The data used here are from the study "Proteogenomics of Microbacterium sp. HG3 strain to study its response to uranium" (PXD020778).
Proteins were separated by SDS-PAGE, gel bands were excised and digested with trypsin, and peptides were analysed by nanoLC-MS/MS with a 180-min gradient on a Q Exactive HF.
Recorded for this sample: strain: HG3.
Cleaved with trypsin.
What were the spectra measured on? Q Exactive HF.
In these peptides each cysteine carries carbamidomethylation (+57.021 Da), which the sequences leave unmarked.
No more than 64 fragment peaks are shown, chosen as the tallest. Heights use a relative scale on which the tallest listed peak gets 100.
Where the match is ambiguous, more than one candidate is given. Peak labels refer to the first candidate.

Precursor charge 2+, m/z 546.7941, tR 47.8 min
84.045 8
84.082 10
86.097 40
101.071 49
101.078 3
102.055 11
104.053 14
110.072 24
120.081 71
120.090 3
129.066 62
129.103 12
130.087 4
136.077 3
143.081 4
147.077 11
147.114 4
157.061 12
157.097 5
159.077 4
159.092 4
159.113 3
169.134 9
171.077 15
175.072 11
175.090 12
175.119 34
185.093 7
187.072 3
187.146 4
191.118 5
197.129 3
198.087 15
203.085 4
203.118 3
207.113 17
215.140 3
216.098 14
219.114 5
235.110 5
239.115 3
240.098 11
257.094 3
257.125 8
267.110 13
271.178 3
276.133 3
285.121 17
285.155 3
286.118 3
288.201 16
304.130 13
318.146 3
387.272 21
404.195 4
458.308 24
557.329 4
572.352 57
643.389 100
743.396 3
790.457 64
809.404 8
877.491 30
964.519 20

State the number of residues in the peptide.
11 amino acid residues.

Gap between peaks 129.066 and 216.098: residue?
Spacing 87.032 -> serine (S), residue mass 87.032.

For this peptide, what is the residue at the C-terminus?
R (arginine).

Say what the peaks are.
Imm-L/I = 86.10; a2 = 101.07; Imm-F = 120.08; b2 = 129.07; internal SS-CO = 147.08; internal SS-H2O = 157.06; internal AS = 159.08; internal SS = 175.07; y1 = 175.12; internal FA-CO = 191.12; b3-H2O = 198.09; internal SF-CO = 207.11; b3 = 216.10; internal FA = 219.11; internal SF = 235.11; internal ANA = 257.13; y2-NH3 = 271.18; b4-H2O = 285.12; internal NAV = 285.16; y2 = 288.20; y3 = 387.27; internal FANA = 404.20; y4 = 458.31; y5 = 572.35; y6 = 643.39; y7 = 790.46; y8 = 877.49; y9 = 964.52

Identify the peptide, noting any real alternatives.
{"GASSFANAVLR": 0.99}

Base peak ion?
m/z 643.389 is due to y6, that is, the last 6 residues (ANAVLR), charge 1+.

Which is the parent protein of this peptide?
Transcription antitermination factor NusB (PWF71_08155, A0AAJ6ARH7, Microbacterium maritypicum), residues 149 to 159 (not unique: other genes encoding it, 3).

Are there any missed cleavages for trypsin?
None were missed.